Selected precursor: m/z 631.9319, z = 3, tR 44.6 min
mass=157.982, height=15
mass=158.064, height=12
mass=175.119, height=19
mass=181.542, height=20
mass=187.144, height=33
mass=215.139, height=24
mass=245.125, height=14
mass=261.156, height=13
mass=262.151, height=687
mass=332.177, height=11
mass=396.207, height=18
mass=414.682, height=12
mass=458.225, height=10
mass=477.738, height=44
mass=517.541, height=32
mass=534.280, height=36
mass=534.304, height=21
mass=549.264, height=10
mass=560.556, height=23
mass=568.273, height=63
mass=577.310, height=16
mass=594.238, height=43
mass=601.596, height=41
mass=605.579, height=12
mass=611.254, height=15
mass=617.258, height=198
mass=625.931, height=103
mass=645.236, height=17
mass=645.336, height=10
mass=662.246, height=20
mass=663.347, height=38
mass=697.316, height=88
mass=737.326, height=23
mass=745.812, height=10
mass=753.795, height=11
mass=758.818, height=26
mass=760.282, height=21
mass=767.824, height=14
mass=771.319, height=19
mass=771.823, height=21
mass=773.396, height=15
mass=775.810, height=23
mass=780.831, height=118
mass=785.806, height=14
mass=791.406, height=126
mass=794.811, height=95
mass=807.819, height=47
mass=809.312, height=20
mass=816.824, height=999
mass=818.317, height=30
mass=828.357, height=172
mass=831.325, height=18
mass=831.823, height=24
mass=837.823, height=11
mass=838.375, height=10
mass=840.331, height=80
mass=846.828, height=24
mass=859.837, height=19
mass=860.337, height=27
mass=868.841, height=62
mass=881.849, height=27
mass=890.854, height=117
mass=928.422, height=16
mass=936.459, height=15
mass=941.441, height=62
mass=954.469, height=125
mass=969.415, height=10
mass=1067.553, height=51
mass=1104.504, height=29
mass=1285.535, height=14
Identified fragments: nothing assigned
Matches: none found

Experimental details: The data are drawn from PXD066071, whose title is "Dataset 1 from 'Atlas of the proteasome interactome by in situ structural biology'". The sample was taken from Homo sapiens. Sample conditions: treatment: in situ SDA crosslinking with UV; fraction: SEC fraction 8. Enzymatic digestion was performed using trypsin. Instrument of acquisition: Orbitrap Eclipse.